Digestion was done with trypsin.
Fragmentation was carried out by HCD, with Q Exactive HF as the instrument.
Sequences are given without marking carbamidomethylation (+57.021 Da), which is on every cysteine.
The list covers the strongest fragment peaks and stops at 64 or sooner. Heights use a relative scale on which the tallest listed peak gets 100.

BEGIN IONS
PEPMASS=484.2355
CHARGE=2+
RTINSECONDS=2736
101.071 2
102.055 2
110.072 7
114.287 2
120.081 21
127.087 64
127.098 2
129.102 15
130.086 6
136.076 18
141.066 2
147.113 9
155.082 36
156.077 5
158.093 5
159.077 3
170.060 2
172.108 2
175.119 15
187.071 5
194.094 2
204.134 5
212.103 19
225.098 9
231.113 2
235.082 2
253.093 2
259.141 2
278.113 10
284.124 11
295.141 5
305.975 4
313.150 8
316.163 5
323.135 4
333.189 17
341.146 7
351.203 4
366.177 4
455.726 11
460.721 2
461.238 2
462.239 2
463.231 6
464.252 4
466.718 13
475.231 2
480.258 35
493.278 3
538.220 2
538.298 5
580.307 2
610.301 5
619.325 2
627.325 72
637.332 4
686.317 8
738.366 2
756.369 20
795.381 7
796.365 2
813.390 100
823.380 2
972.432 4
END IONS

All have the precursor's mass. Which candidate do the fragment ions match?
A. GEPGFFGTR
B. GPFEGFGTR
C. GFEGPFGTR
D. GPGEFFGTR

D, sequence GPGEFFGTR. Totals of matched b and y ions: 8 for A, 6 for B, 4 for C and 10 for D.

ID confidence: firm, 99%
Peak annotations:
813.39: y7
627.33: y5
127.09: a2
155.08: b2
480.26: y4
120.08: F immonium
756.37: y6
212.10: b3
333.19: y3
175.12: y1
284.12: int. PGE
455.73: y8(2+)
313.15: a4
341.15: b4
795.38: y7-H2O
463.23: y4-NH3
316.16: y3-NH3
158.09: y1-NH3
187.07: int. GE
610.30: y5-NH3
323.14: b4-H2O
159.08: int. GT
796.37: y7-NH3
141.07: int. GT-H2O
259.14: y2-NH3
194.09: b3-H2O
102.06: E immonium
475.23: precursor-H2O(2+)